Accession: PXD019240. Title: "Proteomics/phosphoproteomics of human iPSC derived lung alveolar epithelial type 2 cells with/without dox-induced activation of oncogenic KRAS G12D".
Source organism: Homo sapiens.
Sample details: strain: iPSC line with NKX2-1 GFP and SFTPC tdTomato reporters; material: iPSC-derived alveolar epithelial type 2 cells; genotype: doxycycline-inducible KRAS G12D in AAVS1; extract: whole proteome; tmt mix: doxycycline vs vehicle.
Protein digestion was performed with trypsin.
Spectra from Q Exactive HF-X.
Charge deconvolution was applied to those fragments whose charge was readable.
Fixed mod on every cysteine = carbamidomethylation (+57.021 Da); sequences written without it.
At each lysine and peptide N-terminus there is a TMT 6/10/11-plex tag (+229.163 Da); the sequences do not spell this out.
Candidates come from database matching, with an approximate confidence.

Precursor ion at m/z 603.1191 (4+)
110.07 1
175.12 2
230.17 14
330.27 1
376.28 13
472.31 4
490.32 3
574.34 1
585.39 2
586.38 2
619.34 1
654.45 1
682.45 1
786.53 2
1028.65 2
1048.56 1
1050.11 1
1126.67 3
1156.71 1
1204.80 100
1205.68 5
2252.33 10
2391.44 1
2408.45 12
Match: KQALEQYEEVKK (90%)
Calculated monoisotopic mass: 2408.4450 Da | Precursor mass error: +0.9 ppm | Matched intensity: 17% | Protein: Switch-associated protein 70 (SWAP70, Q9UH65) | Protein positions: 511-522 | Neutral mass: 2408.447 Da
Fragment ions: 230.17 [intact tag], 376.28 [y1], 786.53 [b3], 1028.65 [b5], 1156.71 [b6]